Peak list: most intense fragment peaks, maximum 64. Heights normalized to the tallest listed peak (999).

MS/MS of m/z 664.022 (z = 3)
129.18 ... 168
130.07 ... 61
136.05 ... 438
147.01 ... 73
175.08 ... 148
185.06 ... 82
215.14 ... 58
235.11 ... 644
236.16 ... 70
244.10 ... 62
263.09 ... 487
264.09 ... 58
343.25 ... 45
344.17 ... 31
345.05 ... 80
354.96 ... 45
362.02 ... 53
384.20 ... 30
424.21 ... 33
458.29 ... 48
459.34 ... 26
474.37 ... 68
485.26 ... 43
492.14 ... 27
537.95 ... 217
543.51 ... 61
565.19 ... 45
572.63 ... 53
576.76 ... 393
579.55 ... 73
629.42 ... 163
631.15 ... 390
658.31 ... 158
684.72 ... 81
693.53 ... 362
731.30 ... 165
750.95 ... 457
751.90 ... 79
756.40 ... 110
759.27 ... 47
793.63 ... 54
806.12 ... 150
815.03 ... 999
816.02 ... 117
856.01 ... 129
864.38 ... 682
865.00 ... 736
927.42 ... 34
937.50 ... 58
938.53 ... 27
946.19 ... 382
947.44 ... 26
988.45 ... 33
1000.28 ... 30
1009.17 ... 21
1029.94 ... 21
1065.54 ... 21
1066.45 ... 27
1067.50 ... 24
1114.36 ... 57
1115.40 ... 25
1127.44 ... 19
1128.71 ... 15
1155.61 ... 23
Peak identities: 175.08 y1 +R; 474.37 y3 +LW; 731.30 y6 +GAE; 988.45 y8 +EQ; 629.42 y10(2+) +LR; 693.53 y11(2+) +K; 750.95 y12(2+) +D; 815.03 y13(2+) +Q; 864.38 y14(2+) +V; 576.76 y14(3+); 946.19 y15(2+) +Y; 631.15 y15(3+); 263.09 b2 +VY; 362.02 b3 +V; 806.12 y13-H2O(2+); 235.11 a2; 684.72 y11-H2O(2+) or y11-NH3(2+); 658.31 precursor-H2O(3+); 136.05 immonium Y
Proposed peptide: VYVQDKLREQGAELWR (0.99)
PTMs: none
Molecular formula: C89H140N26O26
Theoretical neutral mass: 1989.0432 Da
Matched intensity: 66%
Bond coverage: 10 of 15
Stretches of unproven order: L7-R8, E9-Q10, G11-E13, L14-W15

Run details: Proteins were proteolysed with trypsin. Tandem mass spectra were obtained on Orbitrap Fusion by means of HCD fragmentation. Fragments were measured at unit resolution, so match them within 0.5 m/z.